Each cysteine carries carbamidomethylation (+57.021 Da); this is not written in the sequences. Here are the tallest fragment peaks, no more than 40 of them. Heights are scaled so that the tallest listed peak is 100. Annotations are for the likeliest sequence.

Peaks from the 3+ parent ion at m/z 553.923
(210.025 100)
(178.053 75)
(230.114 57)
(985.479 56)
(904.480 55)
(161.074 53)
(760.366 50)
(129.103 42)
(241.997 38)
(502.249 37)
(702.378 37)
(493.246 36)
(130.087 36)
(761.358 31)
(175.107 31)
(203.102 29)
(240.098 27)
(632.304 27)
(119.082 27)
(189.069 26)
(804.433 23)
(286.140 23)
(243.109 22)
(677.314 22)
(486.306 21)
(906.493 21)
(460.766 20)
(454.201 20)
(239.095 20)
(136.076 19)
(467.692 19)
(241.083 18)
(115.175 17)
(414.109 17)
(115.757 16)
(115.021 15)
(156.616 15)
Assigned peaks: [(129.103, "y1-18"), (130.087, "y1-17"), (161.074, "a2"), (189.069, "b2"), (203.102, "y3^2+"), (493.246, "y8^2+"), (502.249, "y4"), (677.314, "y11-17^2+"), (985.479, "y8")]
Sequences that fit:
  GMTQEQPEEKPEEK, fairly confident
Modified residues: none | Formula: C68H110N18O28S | Calculated mass: 1658.7458 Da | Explained intensity: 28% | Bonds covered: 4 of 13 | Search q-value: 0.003 | Measured neutral mass: 1658.747 Da

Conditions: The specimen is from Drosophila melanogaster. Protein digestion was performed with trypsin. Instrument for these spectra: Q Exactive.